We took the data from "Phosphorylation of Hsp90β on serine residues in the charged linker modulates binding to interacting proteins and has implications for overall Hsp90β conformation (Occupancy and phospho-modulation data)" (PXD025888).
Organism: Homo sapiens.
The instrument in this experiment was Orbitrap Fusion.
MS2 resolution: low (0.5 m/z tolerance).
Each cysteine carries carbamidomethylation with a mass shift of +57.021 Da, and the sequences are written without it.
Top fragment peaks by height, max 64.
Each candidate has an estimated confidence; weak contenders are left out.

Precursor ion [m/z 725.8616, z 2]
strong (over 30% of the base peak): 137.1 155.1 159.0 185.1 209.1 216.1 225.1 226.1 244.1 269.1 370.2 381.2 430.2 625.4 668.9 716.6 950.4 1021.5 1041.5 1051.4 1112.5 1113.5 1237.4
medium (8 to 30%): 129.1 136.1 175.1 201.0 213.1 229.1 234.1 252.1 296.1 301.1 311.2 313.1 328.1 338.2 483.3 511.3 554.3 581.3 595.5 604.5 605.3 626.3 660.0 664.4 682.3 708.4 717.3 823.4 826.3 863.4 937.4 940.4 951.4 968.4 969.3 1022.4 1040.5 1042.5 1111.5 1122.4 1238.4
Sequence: NEWASHTAALTNK[Label:13C(6)15N(2)]
Match probability: 99%
Chemical formula: C56[13C]6H95N17[15N]2O21
Calculated mass: 1449.7092 Da
Error: -0.4 ppm
Intensity explained: 52%
Cleavages seen: 11 of 12
Precursor neutral mass: 1449.709 Da
Assigned peaks: 137.1: y1-H2O | 155.1: y1 | 159.0: immonium W | 216.1: a2 | 226.1: b2-H2O | 244.1: b2 | 252.1: y2-NH3 | 269.1: y2 | 313.1: y6²⁺ | 370.2: y3 | 430.2: b3 | 483.3: y4 | 511.3: y10²⁺ | 554.3: y5 | 604.5: y11²⁺ | 625.4: y6 | 626.3: y6 iso1 | 660.0: y12-H2O²⁺ | 668.9: y12²⁺ | 708.4: y7-H2O | 716.6: prec-H2O²⁺ | 826.3: b7 | 863.4: y8 | 940.4: a9 | 950.4: y9 | 951.4: y9 iso1 | 968.4: b9 | 969.3: b9 iso1 | 1021.5: y10 | 1022.4: y10 iso1